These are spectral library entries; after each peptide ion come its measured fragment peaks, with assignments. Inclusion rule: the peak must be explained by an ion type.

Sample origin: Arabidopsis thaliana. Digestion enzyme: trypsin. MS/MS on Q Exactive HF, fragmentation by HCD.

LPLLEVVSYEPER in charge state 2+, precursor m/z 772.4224
136.076 49 imm Y
175.119 31 y1
183.149 70 a2
211.144 99 b2
324.228 96 b3
453.270 47 internal-PLLE
552.337 29 internal-PLLEV
566.353 36 b5
715.877 42 y12 2+
780.352 89 y6
879.420 96 y7
978.487 87 y8
1107.537 100 y9
1220.616 57 y10
Est. probability: 0.99